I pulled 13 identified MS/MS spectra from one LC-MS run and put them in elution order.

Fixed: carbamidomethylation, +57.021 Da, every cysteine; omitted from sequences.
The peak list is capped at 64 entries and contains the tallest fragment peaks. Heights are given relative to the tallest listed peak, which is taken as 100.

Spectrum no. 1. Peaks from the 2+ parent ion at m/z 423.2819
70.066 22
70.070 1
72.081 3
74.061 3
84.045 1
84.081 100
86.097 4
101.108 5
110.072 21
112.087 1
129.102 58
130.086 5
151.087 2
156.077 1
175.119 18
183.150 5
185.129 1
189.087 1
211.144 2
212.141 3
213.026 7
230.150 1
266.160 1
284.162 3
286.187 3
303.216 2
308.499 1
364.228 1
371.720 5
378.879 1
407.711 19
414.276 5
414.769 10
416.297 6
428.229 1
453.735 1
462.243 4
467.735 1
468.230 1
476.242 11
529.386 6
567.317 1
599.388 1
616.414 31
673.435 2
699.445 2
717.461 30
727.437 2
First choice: KTSLLKR 0.95
Mods: none
Chemical formula: C37H72N12O10
Precursor mass error: -0.2 ppm
Measured neutral mass: 844.549 Da
Assigned peaks: 175.12 y1, 303.22 y2, 416.30 y3, 529.39 y4, 616.41 y5, 717.46 y6, 230.15 b2, 286.19 y2-NH3, 599.39 y5-NH3, 699.45 y6-H2O, 212.14 b2-H2O, 101.11 a1, 414.28 precursor-H2O^2, 414.77 precursor-NH3^2, 74.06 Imm-T, 84.08 Imm-K-NH3, 86.10 Imm-L/I, 112.09 Imm-R-NH3

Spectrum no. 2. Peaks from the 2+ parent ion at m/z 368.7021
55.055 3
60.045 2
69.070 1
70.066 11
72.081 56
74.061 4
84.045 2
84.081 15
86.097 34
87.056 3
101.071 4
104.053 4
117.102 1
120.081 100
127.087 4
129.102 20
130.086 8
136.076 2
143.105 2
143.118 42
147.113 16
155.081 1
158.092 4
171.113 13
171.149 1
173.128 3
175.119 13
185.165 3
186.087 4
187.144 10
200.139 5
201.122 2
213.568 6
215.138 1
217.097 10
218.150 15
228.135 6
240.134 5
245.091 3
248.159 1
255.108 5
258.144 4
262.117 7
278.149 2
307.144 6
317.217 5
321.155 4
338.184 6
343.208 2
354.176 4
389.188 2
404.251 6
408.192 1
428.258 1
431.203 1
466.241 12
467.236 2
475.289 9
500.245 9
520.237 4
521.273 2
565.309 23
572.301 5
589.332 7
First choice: FNASVAK 0.99
Mods: none
Chemical formula: C33H53N9O10
Precursor mass error: -2.6 ppm
Measured neutral mass: 735.390 Da
Assigned peaks: 147.11 y1, 218.15 y2, 317.22 y3, 404.25 y4, 475.29 y5, 589.33 y6, 262.12 b2, 129.10 y1-H2O, 130.09 y1-NH3, 200.14 y2-H2O, 201.12 y2-NH3, 572.30 y6-NH3, 245.09 b2-NH3, 143.12 internal VA-CO, 158.09 internal NA-CO, 171.11 internal VA, 186.09 internal NA, 240.13 internal ASV-H2O, 258.14 internal ASV, 60.05 Imm-S, 72.08 Imm-V, 84.08 Imm-K-NH3, 87.06 Imm-N, 120.08 Imm-F

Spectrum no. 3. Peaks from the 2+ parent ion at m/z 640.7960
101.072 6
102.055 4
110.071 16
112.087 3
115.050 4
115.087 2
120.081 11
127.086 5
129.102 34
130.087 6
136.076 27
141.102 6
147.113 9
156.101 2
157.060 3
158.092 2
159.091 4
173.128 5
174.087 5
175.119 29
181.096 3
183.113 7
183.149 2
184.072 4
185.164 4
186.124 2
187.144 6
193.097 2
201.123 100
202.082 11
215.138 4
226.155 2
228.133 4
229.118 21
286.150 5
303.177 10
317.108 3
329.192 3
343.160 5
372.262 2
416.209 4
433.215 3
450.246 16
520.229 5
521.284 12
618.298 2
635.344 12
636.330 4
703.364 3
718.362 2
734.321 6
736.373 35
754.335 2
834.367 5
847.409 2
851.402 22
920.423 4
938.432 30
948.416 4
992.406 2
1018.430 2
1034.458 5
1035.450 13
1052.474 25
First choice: DLNSDTNAFQR 0.99
Mods: none
Chemical formula: C52H81N17O21
Precursor mass error: -1.4 ppm
Source protein: V-type proton ATPase subunit a (DPMN_026949, A0A9D4RD15)
Location: 39-49
Measured neutral mass: 1279.577 Da
Assigned peaks: 175.12 y1, 303.18 y2, 450.25 y3, 521.28 y4, 736.37 y6, 851.40 y7, 938.43 y8, 1052.47 y9, 229.12 b2, 343.16 b3, 158.09 y1-NH3, 286.15 y2-NH3, 433.22 y3-NH3, 618.30 y5-NH3, 718.36 y6-H2O, 834.37 y7-NH3, 920.42 y8-H2O, 1034.46 y9-H2O, 1035.45 y9-NH3, 201.12 a2, 174.09 internal NS-CO, 184.07 internal NS-H2O, 202.08 internal NS, 228.13 internal LN, 317.11 internal NSD, 101.07 Imm-Q, 112.09 Imm-R-NH3, 120.08 Imm-F

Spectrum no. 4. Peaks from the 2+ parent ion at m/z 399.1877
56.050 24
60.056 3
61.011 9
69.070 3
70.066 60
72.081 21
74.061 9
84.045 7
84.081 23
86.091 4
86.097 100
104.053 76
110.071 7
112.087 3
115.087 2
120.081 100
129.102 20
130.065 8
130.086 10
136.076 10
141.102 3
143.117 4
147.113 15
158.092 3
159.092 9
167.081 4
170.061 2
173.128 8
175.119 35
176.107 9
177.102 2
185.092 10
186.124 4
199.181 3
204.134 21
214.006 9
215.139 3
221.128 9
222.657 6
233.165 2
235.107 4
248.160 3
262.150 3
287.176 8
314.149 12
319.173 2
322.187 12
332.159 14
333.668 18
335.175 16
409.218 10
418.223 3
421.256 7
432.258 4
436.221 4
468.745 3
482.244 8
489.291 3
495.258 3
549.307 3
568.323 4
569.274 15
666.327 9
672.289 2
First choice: MPSFMGK 0.99
Mods: none
Chemical formula: C35H56N8O9S2
Precursor mass error: -0.4 ppm
Source protein: dynamin GTPase (DPMN_129949, A0A9D4H239)
Location: 561-567
Measured neutral mass: 796.361 Da
Assigned peaks: 147.11 y1, 204.13 y2, 335.18 y3, 482.24 y4, 569.27 y5, 666.33 y6, 333.67 y6^2, 129.10 y1-H2O, 130.09 y1-NH3, 186.12 y2-H2O, 167.08 internal PS-H2O, 185.09 internal PS, 235.11 internal SF, 314.15 internal PSF-H2O, 332.16 internal PSF, 70.07 Imm-P, 84.08 Imm-K-NH3, 104.05 Imm-M, 120.08 Imm-F

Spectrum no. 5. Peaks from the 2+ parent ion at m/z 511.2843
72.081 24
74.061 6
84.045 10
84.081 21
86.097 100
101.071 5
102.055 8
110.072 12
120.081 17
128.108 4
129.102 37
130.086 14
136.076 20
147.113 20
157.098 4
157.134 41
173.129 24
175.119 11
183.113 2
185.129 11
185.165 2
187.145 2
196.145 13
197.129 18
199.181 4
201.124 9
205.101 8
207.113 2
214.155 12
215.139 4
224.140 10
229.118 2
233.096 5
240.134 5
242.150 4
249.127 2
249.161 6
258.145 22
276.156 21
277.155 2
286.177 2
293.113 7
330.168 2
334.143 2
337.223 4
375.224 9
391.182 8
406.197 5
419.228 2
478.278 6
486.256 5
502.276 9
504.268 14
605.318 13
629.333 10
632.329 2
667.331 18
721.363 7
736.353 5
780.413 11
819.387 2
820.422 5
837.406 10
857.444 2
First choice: QLLYEVEK 0.99
Mods: none
Chemical formula: C47H76N10O15
Precursor mass error: +4.8 ppm
Measured neutral mass: 1020.554 Da
Assigned peaks: 147.11 y1, 276.16 y2, 375.22 y3, 504.27 y4, 667.33 y5, 780.41 y6, 242.15 b2, 129.10 y1-H2O, 130.09 y1-NH3, 258.15 y2-H2O, 486.26 y4-H2O, 224.14 b2-H2O, 337.22 b3-H2O, 629.33 b5-H2O, 857.44 b7-H2O, 101.07 a1, 214.16 a2, 502.28 precursor-H2O^2, 201.12 internal EV-CO, 229.12 internal EV, 249.16 internal LY-CO, 277.16 internal LY, 293.11 internal YE, 406.20 internal LYE, 72.08 Imm-V, 84.05 Imm-E-H2O, 84.08 Imm-K-NH3, 86.10 Imm-L/I, 102.06 Imm-E, 136.08 Imm-Y
Another precursor seems to contribute: ALTMTLDEK (2+, m/z 511.27): 185.13 b2, 286.18 b3, 391.18 y3, 605.32 y5, 736.35 y6, 837.41 y7

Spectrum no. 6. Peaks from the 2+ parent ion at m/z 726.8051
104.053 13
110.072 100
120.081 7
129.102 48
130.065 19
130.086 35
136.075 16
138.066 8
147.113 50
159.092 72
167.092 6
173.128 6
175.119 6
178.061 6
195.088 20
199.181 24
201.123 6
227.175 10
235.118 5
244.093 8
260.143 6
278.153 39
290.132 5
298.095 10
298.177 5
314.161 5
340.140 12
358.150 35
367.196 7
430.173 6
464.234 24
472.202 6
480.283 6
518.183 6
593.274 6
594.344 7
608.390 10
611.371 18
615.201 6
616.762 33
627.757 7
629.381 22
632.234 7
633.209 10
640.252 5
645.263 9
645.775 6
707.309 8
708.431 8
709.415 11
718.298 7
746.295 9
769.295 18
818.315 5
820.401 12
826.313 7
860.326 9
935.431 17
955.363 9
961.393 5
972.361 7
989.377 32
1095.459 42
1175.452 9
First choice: YGHCDLNEWMK 0.99
Mods: only the fixed ones
Chemical formula: C63H89N17O19S2
Precursor mass error: -0.4 ppm
Measured neutral mass: 1451.596 Da
Assigned peaks: 147.11 y1, 278.15 y2, 464.23 y3, 593.27 y4, 707.31 y5, 820.40 y6, 935.43 y7, 1095.46 y8, 616.76 y9^2, 358.15 b3, 518.18 b4, 633.21 b5, 746.30 b6, 860.33 b7, 989.38 b8, 1175.45 b9, 129.10 y1-H2O, 130.09 y1-NH3, 260.14 y2-H2O, 340.14 b3-H2O, 615.20 b5-H2O, 972.36 b8-NH3, 718.30 precursor-NH3^2, 167.09 internal GH-CO, 195.09 internal GH, 244.09 internal NE, 298.10 internal HC, 430.17 internal NEW, 472.20 internal DLNE, 104.05 Imm-M, 110.07 Imm-H, 136.08 Imm-Y, 159.09 Imm-W

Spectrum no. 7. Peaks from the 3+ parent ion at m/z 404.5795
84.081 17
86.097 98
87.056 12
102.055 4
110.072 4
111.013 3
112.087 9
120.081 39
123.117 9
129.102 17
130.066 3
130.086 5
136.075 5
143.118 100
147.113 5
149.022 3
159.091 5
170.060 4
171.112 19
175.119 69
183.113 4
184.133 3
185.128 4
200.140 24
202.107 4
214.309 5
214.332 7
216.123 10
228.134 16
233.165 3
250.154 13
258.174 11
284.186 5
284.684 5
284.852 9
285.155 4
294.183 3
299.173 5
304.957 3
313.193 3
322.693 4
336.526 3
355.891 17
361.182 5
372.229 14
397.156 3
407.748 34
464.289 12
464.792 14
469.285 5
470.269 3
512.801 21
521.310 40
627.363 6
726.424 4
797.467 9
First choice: GLNLAVEALRR 0.99
Mods: none
Chemical formula: C52H94N18O15
Precursor mass error: +1.7 ppm
Source protein: fatty acid amide hydrolase (DPMN_058651, A0A9D4C2G7)
Location: 354-364
Measured neutral mass: 1210.717 Da
Assigned peaks: 175.12 y1, 258.17 y4^2, 322.69 y5^2, 372.23 y6^2, 407.75 y7^2, 464.29 y8^2, 521.31 y9^2, 171.11 b2, 285.16 b3, 726.42 y6-NH3, 797.47 y7-NH3, 512.80 y9-NH3^2, 143.12 a2, 185.13 internal LA, 200.14 internal LN-CO, 228.13 internal LN, 299.17 internal NLA, 470.27 internal EALR, 86.10 Imm-L/I, 87.06 Imm-N, 102.06 Imm-E, 112.09 Imm-R-NH3, 464.79 y8^2 isotope

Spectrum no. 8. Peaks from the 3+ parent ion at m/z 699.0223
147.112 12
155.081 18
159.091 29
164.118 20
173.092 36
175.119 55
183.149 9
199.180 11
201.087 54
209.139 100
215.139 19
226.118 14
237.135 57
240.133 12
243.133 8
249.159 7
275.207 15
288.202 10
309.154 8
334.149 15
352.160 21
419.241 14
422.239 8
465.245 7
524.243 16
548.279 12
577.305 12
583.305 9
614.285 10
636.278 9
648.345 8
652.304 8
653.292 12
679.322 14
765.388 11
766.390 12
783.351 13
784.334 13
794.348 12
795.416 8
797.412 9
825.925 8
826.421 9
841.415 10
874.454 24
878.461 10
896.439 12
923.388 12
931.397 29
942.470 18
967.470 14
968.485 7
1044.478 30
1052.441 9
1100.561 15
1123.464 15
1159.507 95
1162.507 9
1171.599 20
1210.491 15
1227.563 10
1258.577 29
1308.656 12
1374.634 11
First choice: AEFPGATLHASTFEDFVKK 0.99
Mods: none
Chemical formula: C97H143N23O29
Precursor mass error: +1.4 ppm
Source protein: Uncharacterized protein (DPMN_014660, A0A9D4NA31)
Location: 301-319
Measured neutral mass: 2094.045 Da
Assigned peaks: 147.11 y1, 275.21 y2, 1100.56 y9, 1171.60 y10, 1308.66 y11, 797.41 y14^2, 825.93 y15^2, 874.45 y16^2, 583.31 y16^3, 201.09 b2, 173.09 a2, 826.42 y15^2 isotope
Another precursor seems to contribute: DSNLALFGSDTEK (2+, m/z 698.83): 636.28 y6, 783.35 y7, 896.44 y8, 967.47 y9

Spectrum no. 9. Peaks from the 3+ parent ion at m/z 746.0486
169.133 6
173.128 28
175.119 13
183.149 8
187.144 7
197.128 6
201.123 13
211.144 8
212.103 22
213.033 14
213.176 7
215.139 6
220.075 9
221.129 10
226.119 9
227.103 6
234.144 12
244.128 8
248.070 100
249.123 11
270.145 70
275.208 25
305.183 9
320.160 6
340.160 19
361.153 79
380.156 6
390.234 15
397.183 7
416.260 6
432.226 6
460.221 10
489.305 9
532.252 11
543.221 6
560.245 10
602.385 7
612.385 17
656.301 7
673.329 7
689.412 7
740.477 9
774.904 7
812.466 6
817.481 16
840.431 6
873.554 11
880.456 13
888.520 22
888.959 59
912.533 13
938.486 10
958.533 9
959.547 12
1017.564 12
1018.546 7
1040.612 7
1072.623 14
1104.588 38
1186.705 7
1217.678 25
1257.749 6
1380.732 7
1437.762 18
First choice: SCLVPNQGYLSEAGASLVDKK 0.99
Mods: only the fixed ones
Chemical formula: C96H158N26O33S
Precursor mass error: +1.5 ppm
Source protein: Phosphatidylinositol 4-kinase type 2 (DPMN_165679, A0A9D4EX97)
Location: 138-158
Measured neutral mass: 2235.124 Da
Assigned peaks: 275.21 y2, 390.23 y3, 489.31 y4, 602.39 y5, 689.41 y6, 817.48 y8, 888.52 y9, 1017.56 y10, 1104.59 y11, 1217.68 y12, 1380.73 y13, 1437.76 y14, 840.43 y16^2, 888.96 y17^2, 938.49 y18^2, 248.07 b2, 361.15 b3, 460.22 b4, 774.90 y15-NH3^2, 880.46 y17-NH3^2, 220.08 a2, 432.23 a4, 169.13 internal VP-CO, 173.13 internal LS-CO, 197.13 internal VP, 201.12 internal LS, 212.10 internal PN, 244.13 internal DK, 340.16 internal PNQ, 397.18 internal PNQG, 560.25 internal PNQGY, 673.33 internal PNQGYL

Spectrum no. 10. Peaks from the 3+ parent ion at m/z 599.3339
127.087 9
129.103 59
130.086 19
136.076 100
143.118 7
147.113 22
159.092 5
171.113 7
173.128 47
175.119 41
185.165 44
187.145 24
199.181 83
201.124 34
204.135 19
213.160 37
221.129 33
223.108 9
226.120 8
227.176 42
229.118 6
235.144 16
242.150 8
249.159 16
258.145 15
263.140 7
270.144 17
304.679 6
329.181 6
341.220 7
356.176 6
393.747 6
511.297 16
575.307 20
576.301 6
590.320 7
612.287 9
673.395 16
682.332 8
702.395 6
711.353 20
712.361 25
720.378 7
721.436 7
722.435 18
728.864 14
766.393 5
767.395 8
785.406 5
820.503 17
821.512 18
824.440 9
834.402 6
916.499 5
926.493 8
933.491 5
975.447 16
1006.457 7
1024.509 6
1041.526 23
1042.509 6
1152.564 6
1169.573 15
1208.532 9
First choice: ILISSLQDTLHGIEEK 0.99
Mods: none
Chemical formula: C79H134N20O27
Precursor mass error: +4.0 ppm
Source protein: Cleavage and polyadenylation specificity factor subunit 6 (DPMN_012475, A0A9D4N3H5)
Location: 465-480
Measured neutral mass: 1794.980 Da
Assigned peaks: 147.11 y1, 575.31 y5, 712.36 y6, 926.49 y8, 1041.53 y9, 1169.57 y10, 728.86 y13^2, 785.41 y14^2, 227.18 b2, 129.10 y1-H2O, 130.09 y1-NH3, 258.15 y2-H2O, 1024.51 y9-NH3, 1152.56 y10-NH3, 199.18 a2, 329.18 internal SLQ

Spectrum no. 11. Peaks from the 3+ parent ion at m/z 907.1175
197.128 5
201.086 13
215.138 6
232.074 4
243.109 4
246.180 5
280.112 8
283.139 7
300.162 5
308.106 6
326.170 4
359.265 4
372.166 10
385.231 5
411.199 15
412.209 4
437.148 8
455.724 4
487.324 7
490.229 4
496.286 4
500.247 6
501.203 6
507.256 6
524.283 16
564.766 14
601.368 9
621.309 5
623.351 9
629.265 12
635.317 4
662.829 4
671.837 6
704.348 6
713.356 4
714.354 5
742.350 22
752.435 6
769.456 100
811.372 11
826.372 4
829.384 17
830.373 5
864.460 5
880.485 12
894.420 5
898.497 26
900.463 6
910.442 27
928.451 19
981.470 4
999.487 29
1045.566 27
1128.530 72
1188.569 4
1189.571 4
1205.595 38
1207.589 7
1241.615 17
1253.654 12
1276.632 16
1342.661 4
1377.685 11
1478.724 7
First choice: AYHEQLSVAEITTACFEPANQLVK 0.99
Mods: only the fixed ones
Chemical formula: C120H187N31O39S
Precursor mass error: -0.6 ppm
Source protein: Tubulin alpha chain (DPMN_058801, A0A9D4C2S2)
Location: 281-304
Measured neutral mass: 2718.331 Da
Assigned peaks: 246.18 y2, 359.27 y3, 487.32 y4, 601.37 y5, 769.46 y7, 385.23 y7^2, 898.50 y8, 1045.57 y9, 1205.60 y10, 1276.63 y11, 1377.69 y12, 1478.72 y13, 372.17 b3, 501.20 b4, 629.27 b5, 742.35 b6, 829.38 b7, 928.45 b8, 999.49 b9, 500.25 b9^2, 1128.53 b10, 564.77 b10^2, 1241.62 b11, 621.31 b11^2, 1342.66 b12, 671.84 b12^2, 752.44 y7-NH3, 880.49 y8-H2O, 1188.57 y10-NH3, 811.37 b7-H2O, 910.44 b8-H2O, 455.72 b8-H2O^2, 981.47 b9-H2O, 662.83 b12-H2O^2, 713.36 b13-H2O^2, 714.35 a6, 197.13 internal IT-H2O, 201.09 internal AE, 215.14 internal IT, 232.07 internal AC, 243.11 internal NQ, 280.11 internal CF-CO, 283.14 internal PAN, 308.11 internal CF, 411.20 internal PANQ, 437.15 internal CFE, 524.28 internal PANQL, 623.35 internal PANQLV, 1189.57 y10-NH3 isotope

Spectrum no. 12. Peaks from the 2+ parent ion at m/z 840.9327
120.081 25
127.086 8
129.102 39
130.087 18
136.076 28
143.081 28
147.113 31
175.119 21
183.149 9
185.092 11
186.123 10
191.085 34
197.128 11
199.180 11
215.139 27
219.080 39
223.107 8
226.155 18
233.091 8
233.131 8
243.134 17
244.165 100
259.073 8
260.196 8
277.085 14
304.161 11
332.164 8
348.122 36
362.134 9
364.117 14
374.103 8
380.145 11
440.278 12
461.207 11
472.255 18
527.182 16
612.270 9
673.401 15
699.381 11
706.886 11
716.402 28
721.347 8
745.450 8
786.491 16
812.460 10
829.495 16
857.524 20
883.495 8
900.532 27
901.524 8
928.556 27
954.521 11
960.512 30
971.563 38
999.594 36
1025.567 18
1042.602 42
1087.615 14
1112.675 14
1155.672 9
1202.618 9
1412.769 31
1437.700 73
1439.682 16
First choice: SRLDIIFDTFNDPK 0.90
Mods: none
Chemical formula: C76H117N19O24
Precursor mass error: -0.6 ppm
Source protein: Tumor necrosis factor alpha-induced protein 8-like protein (DPMN_110394, A0A9D4QMV9)
Location: 201-214
Measured neutral mass: 1679.851 Da
Assigned peaks: 147.11 y1, 244.17 y2, 721.35 y6, 472.26 b4, 960.51 b8, 1437.70 b12, 129.10 y1-H2O, 130.09 y1-NH3, 226.16 y2-H2O, 120.08 Imm-F

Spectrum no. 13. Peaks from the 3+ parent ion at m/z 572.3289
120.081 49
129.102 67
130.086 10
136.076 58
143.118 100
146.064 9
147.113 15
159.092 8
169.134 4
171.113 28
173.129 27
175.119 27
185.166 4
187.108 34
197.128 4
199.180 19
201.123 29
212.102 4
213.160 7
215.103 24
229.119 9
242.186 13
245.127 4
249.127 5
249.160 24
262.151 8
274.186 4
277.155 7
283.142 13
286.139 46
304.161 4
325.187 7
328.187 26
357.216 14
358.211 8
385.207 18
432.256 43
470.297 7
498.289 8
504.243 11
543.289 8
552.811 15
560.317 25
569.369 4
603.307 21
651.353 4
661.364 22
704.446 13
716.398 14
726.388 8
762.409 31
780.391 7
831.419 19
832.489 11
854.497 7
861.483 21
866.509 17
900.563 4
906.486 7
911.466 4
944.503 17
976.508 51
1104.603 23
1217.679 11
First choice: GIDVILKDVTTQGLSR 0.99
Mods: none
Chemical formula: C74H131N21O25
Precursor mass error: +1.4 ppm
Measured neutral mass: 1713.965 Da
Assigned peaks: 175.12 y1, 262.15 y2, 432.26 y4, 560.32 y5, 661.36 y6, 762.41 y7, 861.48 y8, 976.51 y9, 1104.60 y10, 552.81 y10^2, 1217.68 y11, 171.11 b2, 286.14 b3, 385.21 b4, 498.29 b5, 854.50 b8, 245.13 y2-NH3, 358.21 y3-NH3, 543.29 y5-NH3, 143.12 a2, 357.22 a4, 470.30 a5, 173.13 internal VT-CO, 185.17 internal VI-CO, 187.11 internal DV-CO, 201.12 internal VT, 213.16 internal VI, 215.10 internal DV, 229.12 internal ID, 242.19 internal LK, 328.19 internal IDV

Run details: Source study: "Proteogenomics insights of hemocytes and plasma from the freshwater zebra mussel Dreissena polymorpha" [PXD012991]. This sample is of Dreissena polymorpha origin. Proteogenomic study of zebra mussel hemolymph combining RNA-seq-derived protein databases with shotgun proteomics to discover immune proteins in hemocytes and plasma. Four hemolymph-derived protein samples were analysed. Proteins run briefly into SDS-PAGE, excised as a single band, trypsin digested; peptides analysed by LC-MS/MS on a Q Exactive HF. enzyme=trypsin.